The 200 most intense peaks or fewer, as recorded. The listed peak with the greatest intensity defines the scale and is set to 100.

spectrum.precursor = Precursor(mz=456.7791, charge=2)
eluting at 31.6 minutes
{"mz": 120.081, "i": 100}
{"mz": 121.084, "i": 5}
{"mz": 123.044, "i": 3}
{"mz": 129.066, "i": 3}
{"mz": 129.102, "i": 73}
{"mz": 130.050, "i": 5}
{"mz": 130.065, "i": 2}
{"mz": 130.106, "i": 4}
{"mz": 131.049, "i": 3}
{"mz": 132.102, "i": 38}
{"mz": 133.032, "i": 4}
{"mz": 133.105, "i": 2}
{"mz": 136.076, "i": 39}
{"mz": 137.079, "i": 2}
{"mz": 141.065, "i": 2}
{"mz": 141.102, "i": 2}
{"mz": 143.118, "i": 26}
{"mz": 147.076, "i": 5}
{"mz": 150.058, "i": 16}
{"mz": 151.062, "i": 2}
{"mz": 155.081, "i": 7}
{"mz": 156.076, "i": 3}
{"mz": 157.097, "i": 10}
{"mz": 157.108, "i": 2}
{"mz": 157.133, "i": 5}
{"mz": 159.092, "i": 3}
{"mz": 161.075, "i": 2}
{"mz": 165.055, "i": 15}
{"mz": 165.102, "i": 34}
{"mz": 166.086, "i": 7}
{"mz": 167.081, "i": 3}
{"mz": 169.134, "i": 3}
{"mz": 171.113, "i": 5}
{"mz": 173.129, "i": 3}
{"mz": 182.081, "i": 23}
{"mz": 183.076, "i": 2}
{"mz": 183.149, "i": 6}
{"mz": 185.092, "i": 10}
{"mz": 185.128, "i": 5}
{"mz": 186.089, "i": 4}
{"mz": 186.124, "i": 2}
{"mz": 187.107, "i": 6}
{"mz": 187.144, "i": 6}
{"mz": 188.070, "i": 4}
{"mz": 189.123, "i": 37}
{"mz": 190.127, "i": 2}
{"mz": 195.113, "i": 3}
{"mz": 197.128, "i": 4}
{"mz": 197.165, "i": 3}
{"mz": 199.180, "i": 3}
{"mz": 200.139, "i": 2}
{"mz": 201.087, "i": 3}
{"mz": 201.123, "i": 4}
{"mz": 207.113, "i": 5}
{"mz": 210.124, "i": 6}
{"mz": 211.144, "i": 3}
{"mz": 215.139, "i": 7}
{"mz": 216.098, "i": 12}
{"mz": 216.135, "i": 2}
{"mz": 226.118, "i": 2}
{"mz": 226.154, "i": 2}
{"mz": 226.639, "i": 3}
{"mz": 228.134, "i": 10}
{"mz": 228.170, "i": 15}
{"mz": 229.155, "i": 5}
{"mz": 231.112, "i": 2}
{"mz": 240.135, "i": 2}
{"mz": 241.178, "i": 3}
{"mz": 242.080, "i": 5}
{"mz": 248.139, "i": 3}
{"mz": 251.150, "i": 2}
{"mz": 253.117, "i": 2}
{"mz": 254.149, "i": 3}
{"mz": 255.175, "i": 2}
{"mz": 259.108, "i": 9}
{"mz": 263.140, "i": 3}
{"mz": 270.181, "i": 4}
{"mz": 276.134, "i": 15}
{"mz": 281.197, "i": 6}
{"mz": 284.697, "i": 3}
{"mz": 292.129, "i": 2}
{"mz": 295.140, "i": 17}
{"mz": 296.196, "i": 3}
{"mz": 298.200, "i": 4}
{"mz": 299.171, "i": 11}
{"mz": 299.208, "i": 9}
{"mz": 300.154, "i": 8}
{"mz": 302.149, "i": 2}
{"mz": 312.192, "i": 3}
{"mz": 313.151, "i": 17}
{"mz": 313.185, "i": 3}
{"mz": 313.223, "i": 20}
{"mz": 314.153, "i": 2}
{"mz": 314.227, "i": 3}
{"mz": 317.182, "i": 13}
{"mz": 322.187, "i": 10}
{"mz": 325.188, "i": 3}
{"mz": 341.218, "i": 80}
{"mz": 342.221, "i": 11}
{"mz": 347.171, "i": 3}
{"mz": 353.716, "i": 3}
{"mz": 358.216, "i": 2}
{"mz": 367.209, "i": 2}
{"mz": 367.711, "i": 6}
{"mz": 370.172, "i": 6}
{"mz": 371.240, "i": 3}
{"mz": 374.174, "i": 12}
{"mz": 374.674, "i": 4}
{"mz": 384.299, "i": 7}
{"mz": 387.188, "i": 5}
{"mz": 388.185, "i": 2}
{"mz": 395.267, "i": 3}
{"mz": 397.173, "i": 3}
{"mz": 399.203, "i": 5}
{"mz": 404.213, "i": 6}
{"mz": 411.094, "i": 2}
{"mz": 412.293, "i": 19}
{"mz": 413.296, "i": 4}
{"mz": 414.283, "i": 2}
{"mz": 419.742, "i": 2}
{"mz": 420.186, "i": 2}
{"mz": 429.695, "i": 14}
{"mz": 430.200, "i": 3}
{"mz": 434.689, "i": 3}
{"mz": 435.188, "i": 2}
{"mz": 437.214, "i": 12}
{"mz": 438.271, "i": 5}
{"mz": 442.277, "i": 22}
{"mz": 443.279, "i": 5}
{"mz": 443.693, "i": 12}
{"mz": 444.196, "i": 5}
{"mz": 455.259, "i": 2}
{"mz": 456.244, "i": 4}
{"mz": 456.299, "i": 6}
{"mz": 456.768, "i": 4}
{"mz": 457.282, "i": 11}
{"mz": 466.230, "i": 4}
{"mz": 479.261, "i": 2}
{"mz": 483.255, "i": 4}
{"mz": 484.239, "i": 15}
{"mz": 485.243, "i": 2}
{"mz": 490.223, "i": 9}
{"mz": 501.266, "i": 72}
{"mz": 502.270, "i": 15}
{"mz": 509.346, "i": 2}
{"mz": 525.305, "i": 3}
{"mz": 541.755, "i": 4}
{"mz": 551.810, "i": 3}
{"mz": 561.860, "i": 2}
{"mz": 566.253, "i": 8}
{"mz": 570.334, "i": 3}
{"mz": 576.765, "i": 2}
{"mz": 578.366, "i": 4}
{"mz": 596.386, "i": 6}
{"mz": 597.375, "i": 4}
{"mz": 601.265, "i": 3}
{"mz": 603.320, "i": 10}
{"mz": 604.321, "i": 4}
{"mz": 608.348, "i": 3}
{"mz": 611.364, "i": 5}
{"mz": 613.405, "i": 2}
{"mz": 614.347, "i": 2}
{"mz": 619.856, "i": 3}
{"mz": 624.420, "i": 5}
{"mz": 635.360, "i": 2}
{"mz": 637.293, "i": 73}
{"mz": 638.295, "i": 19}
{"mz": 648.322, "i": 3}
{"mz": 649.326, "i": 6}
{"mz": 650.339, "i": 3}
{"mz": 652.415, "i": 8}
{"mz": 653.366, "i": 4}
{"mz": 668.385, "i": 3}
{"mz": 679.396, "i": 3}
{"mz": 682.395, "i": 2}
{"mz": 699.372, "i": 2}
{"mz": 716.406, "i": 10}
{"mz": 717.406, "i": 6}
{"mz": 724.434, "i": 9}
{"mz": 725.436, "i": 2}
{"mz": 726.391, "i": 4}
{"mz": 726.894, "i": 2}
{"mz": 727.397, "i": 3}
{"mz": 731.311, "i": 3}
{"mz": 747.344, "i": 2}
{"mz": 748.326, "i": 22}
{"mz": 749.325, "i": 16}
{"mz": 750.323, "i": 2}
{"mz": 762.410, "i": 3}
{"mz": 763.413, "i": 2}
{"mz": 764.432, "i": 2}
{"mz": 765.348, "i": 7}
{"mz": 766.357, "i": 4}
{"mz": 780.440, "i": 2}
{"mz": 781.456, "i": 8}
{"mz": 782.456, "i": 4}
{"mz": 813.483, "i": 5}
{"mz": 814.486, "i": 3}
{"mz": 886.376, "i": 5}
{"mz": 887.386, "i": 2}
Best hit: VKALPSQGL
Match confidence: 99%
Modifications: none | Theoretical neutral mass: 911.5440 Da | Matched intensity: 26% | Cleavages seen: 8 of 8 | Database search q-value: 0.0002 | Source protein: Sphingosine-1-phosphate lyase 1 (SGPL1, O95470) | Location: 113-121 | Protein's organism: Homo sapiens | Neutral mass: 911.544 Da | Order not shown by the fragments: none
Identified fragments: y1 132.102, y1 isotope 133.105, y2-H2O 171.113, y2 189.123, y2 isotope 190.127, b2-NH3 211.144, b2 228.170, b5++ 255.175, b3-H2O 281.197, int(PSQ-H2O) 295.140, y3-H2O 299.171, b3 299.208, y3-NH3 300.154, int(PSQ) 313.151, int(KAL) 313.223, int(PSQ) isotope 314.153, int(KAL) isotope 314.227, y3 317.182, b7-H2O++ 353.716, int(PSQG) 370.172, a4 384.299, y4-NH3 387.188, b4-NH3 395.267, y4 404.213, b4 412.293, b4 isotope 413.296, y5-H2O 483.255, y5-NH3 484.239, y5-NH3 isotope 485.243, y5 501.266, y5 isotope 502.270, b5 509.346, b6-H2O 578.366, y6 614.347, b7 724.434, b7 isotope 725.436, b8-NH3 764.432, b8 781.456, b8 isotope 782.456, y8 813.483, y8 isotope 814.486

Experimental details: Source organism: Homo sapiens. Sample conditions: strain: HEK 293T; extract: chymotrypsin digest. Proteins were proteolysed with chymotrypsin. The instrument was Q Exactive, and the fragmentation method was HCD.